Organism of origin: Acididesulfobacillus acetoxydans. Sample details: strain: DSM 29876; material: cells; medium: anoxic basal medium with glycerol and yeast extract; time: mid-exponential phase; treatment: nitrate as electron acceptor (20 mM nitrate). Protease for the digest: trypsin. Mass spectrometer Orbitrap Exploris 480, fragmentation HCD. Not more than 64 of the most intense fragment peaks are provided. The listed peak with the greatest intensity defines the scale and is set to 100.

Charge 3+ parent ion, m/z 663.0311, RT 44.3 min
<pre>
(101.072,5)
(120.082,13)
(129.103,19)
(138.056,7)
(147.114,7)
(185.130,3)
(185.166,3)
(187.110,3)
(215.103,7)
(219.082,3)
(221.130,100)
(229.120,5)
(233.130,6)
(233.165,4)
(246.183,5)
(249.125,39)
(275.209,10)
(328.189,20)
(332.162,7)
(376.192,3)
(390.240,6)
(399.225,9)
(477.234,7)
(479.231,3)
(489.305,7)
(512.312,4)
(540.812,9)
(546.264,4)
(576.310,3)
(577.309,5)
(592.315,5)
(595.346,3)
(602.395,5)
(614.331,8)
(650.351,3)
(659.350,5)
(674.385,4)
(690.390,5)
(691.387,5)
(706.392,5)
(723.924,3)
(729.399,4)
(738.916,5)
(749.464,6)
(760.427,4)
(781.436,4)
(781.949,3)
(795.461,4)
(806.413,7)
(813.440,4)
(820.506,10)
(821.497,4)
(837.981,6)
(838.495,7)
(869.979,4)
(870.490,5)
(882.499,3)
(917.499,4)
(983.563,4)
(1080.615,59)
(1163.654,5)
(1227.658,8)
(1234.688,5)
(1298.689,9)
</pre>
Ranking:
  TFLDVLAM(+15.99)PYAFIVDKK (99%)
Chemical formula: C95H147N19O25S
Calculated mass: 1986.0536 Da
Mass error: +9.0 ppm
Bond coverage: 15 of 16
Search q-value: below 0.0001
Taxon: Acididesulfobacillus acetoxydans
Residues whose order the peaks leave open: T1-F2
What each peak is:
<pre>
(101.072,5) (?)
(120.082,13) (imm(F))
(129.103,19) (y1-18)
(138.056,7) (?)
(147.114,7) (y1)
(185.130,3) (int(LA))
(185.166,3) (?)
(187.110,3) (y3-17(2+))
(215.103,7) (int(DV))
(219.082,3) (int(AM(+15.99)))
(221.130,100) (a2)
(229.120,5) (int(LD))
(233.130,6) (?)
(233.165,4) (?)
(246.183,5) (?)
(249.125,39) (b2)
(275.209,10) (y2)
(328.189,20) (int(LDV))
(332.162,7) (int(PYA))
(376.192,3) (int(FLD))
(390.240,6) (y3)
(399.225,9) (int(DVLA))
(477.234,7) (b4)
(479.231,3) (int(PYAF))
(489.305,7) (y4)
(512.312,4) (?)
(540.812,9) (y9(2+))
(546.264,4) (?)
(576.310,3) (b5)
(577.309,5) (?)
(592.315,5) (int(PYAFI))
(595.346,3) (?)
(602.395,5) (y5)
(614.331,8) (y10(2+))
(650.351,3) (?)
(659.350,5) (?)
(674.385,4) (?)
(690.390,5) (?)
(691.387,5) (int(PYAFIV))
(706.392,5) (y12(2+))
(723.924,3) (?)
(729.399,4) (?)
(738.916,5) (?)
(749.464,6) (y6)
(760.427,4) (b7)
(781.436,4) (y14-64(2+))
(781.949,3) (?)
(795.461,4) (?)
(806.413,7) (?)
(813.440,4) (y14(2+))
(820.506,10) (y7)
(821.497,4) (?)
(837.981,6) (y15-64(2+))
(838.495,7) (?)
(869.979,4) (y15(2+))
(870.490,5) (?)
(882.499,3) (?)
(917.499,4) (?)
(983.563,4) (y8)
(1080.615,59) (y9)
(1163.654,5) (y10-64)
(1227.658,8) (y10)
(1234.688,5) (y11-64)
(1298.689,9) (y11)
</pre>